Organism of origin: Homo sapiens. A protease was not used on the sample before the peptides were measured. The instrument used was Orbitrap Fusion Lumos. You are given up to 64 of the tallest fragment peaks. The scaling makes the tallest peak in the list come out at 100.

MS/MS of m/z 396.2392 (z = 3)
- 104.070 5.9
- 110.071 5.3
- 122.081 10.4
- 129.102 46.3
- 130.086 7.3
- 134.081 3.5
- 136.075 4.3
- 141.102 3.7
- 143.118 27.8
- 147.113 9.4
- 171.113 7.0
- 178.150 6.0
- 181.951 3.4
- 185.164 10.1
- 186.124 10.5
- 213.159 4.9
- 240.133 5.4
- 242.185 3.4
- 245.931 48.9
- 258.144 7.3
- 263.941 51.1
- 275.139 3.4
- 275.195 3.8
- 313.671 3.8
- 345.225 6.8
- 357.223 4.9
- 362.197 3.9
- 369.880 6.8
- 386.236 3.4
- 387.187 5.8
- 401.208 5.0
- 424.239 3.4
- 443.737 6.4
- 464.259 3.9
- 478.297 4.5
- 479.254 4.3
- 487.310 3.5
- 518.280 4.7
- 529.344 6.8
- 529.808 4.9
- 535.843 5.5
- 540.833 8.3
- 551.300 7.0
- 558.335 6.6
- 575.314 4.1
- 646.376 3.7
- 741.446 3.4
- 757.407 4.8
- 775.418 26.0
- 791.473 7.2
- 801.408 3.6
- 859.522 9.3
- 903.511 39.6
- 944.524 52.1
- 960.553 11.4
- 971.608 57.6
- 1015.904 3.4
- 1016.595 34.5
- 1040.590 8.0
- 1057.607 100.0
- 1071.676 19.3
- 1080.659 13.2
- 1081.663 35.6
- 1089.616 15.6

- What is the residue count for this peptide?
  The peptide has 10 residues.

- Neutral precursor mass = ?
  (m/z − 1.00728) × 3 = 1185.696 Da.

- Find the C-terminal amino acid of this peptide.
  That is lysine (K).

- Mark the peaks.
  147.11 is y1 +K; 518.28 is y4 +IEE; 646.38 is y5 +K; 775.42 is y6 +E; 903.51 is y7 +K; 1016.60 is y8 +I; 558.34 is y9++ +V; 171.11 is b2 +AV; 1040.59 is b9; 129.10 is y1-H2O; 130.09 is y1-NH3; 258.14 is y2-H2O; 387.19 is y3-H2O; 757.41 is y6-H2O; 143.12 is a2; 386.24 is internal-KEK

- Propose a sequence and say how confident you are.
  AVIKEKIEEK [0.99]

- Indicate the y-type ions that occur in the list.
  y1, y4, y5, y6, y7, y8 and y9.

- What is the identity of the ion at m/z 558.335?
  At m/z 558.335: y9++, corresponding to the last 9 residues (VIKEKIEEK), charge 2+.

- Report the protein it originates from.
  Eukaryotic translation initiation factor 2 subunit 1 (EIF2S1, P05198), residues 256 to 265.